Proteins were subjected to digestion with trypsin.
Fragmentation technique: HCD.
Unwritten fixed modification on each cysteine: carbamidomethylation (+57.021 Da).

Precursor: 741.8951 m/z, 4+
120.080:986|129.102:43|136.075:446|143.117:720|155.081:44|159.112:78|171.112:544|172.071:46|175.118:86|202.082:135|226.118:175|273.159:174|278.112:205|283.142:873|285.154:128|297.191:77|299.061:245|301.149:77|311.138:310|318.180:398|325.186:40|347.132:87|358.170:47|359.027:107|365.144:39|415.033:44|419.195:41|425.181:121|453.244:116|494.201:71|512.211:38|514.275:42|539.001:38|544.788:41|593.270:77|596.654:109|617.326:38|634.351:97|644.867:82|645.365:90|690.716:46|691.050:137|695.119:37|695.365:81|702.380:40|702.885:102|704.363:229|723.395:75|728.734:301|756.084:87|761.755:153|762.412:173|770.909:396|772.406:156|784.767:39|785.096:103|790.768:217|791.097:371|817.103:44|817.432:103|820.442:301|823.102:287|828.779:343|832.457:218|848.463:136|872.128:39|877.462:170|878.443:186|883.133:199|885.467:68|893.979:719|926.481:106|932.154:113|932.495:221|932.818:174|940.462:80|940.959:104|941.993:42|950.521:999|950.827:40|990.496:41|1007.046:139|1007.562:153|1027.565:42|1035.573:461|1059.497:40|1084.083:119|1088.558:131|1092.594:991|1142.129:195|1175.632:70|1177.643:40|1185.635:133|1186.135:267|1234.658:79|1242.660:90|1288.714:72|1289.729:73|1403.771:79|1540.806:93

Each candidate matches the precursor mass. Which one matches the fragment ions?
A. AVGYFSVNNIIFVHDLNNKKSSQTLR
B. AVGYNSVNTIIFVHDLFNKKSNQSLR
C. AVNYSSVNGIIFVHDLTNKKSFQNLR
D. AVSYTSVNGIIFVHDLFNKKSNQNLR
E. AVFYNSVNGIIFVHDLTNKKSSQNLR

E, i.e. AVFYNSVNGIIFVHDLTNKKSSQNLR. The b and y ion matches total 15 for A, 6 for B, 4 for C, 4 for D and 30 for E.

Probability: 99%
Ion assignments: 950.521 y(16) 2+, 1092.594 y(19) 2+, 120.080 immonium F, 283.142 int(FY-CO), 143.117 a(2), 893.979 y(15) 2+, 171.112 b(2), 1035.573 y(18) 2+, 136.075 immonium Y, 318.180 b(3), 770.909 y(13) 2+, 791.097 y(21) 3+ M+1, 828.779 y(22) 3+, 311.138 int(FY), 728.734 y(19) 3+, 820.442 y(14) 2+, 1186.135 y(21) 2+ M+1, 704.363 y(6), 932.495 y(24) 3+ M+1, 832.457 y(7), 790.768 y(21) 3+, 278.112 int(YN), 883.133 y(23) 3+, 1142.129 y(20) 2+, 772.406 b(14)-H2O 2+, 761.755 y(20) 3+, 1007.046 y(17) 2+, 202.082 int(NS), 1185.635 y(21) 2+, 285.154 int(NGI), 425.181 int(FYN), 1084.083 y(19)-NH3 2+, 932.154 y(24) 3+, 1540.806 y(13), 1242.660 y(22) 2+, 645.365 y(11) 2+ M+1, 347.132 int(YNS-H2O), 175.118 y(1), 644.867 y(11) 2+, 1403.771 y(12), 301.149 int(NSV), 1288.714 y(11), 1175.632 y(10), 885.467 y(15)-NH3 2+, 358.170 int(SVNG), 172.071 int(NG), 690.716 y(18) 3+, 941.993 y(16)-NH3 2+, 514.275 y(13) 3+, 702.380 y(12) 2+, 365.144 int(YNS), 512.211 int(FYNS), 617.326 y(5)